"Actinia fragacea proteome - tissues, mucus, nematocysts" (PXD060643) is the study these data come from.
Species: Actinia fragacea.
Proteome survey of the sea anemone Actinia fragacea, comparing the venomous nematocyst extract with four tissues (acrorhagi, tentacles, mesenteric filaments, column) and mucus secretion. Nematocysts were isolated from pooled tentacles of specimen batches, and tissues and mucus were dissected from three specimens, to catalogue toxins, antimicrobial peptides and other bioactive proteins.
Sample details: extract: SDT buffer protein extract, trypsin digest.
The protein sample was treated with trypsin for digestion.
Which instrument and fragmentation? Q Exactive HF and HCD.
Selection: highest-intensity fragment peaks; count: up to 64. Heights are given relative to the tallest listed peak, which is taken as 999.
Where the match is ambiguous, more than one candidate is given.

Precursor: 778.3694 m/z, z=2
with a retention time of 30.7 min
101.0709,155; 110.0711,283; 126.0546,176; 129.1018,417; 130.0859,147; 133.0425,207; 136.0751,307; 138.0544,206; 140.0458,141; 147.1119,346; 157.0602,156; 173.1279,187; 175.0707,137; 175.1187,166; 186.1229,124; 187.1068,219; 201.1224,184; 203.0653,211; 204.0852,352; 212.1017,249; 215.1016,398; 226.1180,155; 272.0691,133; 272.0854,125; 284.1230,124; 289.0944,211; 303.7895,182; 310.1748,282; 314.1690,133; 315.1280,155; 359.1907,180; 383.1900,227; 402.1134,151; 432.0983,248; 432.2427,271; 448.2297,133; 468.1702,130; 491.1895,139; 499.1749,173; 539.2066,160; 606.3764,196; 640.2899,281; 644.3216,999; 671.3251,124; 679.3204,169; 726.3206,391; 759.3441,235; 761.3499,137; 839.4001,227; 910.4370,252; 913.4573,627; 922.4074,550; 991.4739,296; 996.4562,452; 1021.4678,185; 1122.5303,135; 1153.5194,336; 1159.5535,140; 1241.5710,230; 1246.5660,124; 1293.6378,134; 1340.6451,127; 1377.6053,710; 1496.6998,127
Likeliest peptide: NPANM[+15.9949]VPGIEASPDK
How sure: 50%
Neutral mass: 1554.724 Da
Interpreted peaks:
101.0709,155 (unassigned); 110.0711,283 (unassigned); 126.0546,176 (unassigned); 129.1018,417 (y1-H2O); 130.0859,147 (y1-NH3); 133.0425,207 (unassigned); 136.0751,307 (unassigned); 138.0544,206 (unassigned); 140.0458,141 (unassigned); 147.1119,346 (y1); 157.0602,156 (unassigned); 173.1279,187 (unassigned); 175.0707,137 (unassigned); 175.1187,166 (unassigned); 186.1229,124 (unassigned); 187.1068,219 (unassigned); 201.1224,184 (unassigned); 203.0653,211 (unassigned); 204.0852,352 (unassigned); 212.1017,249 (b2); 215.1016,398 (unassigned); 226.1180,155 (unassigned); 272.0691,133 (unassigned); 272.0854,125 (unassigned); 284.1230,124 (unassigned); 289.0944,211 (unassigned); 303.7895,182 (unassigned); 310.1748,282 (unassigned); 314.1690,133 (unassigned); 315.1280,155 (unassigned); 359.1907,180 (y3); 383.1900,227 (unassigned); 402.1134,151 (unassigned); 432.0983,248 (unassigned); 432.2427,271 (unassigned); 448.2297,133 (y9-H2O 2+); 468.1702,130 (unassigned); 491.1895,139 (unassigned); 499.1749,173 (unassigned); 539.2066,160 (unassigned); 606.3764,196 (unassigned); 640.2899,281 (unassigned); 644.3216,999 (unassigned); 671.3251,124 (unassigned); 679.3204,169 (unassigned); 726.3206,391 (unassigned); 759.3441,235 (unassigned); 761.3499,137 (unassigned); 839.4001,227 (unassigned); 910.4370,252 (b9); 913.4573,627 (y9); 922.4074,550 (unassigned); 991.4739,296 (unassigned); 996.4562,452 (unassigned); 1021.4678,185 (b10-H2O); 1122.5303,135 (unassigned); 1153.5194,336 (unassigned); 1159.5535,140 (y11); 1241.5710,230 (unassigned); 1246.5660,124 (unassigned); 1293.6378,134 (unassigned); 1340.6451,127 (unassigned); 1377.6053,710 (unassigned); 1496.6998,127 (unassigned)